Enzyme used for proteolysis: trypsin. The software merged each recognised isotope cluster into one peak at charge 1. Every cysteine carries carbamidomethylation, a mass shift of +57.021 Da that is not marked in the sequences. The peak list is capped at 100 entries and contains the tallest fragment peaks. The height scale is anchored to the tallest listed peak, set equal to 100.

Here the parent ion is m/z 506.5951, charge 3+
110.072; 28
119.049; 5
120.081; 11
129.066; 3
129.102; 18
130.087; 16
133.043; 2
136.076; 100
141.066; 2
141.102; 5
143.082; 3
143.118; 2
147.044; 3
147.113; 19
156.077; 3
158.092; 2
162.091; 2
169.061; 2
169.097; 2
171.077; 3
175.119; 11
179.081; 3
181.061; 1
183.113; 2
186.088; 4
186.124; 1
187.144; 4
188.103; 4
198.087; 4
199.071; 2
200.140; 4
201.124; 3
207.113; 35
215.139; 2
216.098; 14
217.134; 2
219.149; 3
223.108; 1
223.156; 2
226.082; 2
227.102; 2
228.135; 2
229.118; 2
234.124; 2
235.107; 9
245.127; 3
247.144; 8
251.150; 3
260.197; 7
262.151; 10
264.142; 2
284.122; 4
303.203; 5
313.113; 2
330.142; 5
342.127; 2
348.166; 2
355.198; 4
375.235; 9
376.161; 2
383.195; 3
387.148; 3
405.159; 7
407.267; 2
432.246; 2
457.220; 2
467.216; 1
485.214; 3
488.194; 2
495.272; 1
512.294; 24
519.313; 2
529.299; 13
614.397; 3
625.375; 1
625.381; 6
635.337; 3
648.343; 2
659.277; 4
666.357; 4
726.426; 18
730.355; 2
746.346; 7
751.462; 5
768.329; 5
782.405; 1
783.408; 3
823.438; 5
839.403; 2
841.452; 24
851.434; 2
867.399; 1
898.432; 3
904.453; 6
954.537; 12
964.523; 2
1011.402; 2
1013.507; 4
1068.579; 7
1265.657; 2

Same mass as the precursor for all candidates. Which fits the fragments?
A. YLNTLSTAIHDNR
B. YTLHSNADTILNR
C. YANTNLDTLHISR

C = YANTNLDTLHISR. Per candidate, the matched b and y ions number 2 for A, 1 for B and 10 for C.

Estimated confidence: 0.99
Fragment matches: immonium H = 110.072, immonium Y = 136.076, y1-NH3 = 158.092, y1 = 175.119, int. IS-H2O = 183.113, int. AN = 186.088, int. TL-CO = 187.144, int. NT-CO = 188.103, int. NT-H2O = 198.087, int. NL-CO = 200.140, int. IS = 201.124, a2 = 207.113, int. TL = 215.139, int. NT = 216.098, int. LH-CO = 223.156, int. NL = 228.135, int. LD = 229.118, b2 = 235.107, y2-NH3 = 245.127, int. LH = 251.150, y2 = 262.151, int. NTN = 330.142, y3 = 375.235, y4-NH3 = 495.272, y4 = 512.294, y5 = 625.375, y6 = 726.426, y7-H2O = 823.438, y7 = 841.452, y8 = 954.537, y9 = 1068.579, y11-H2O = 1265.657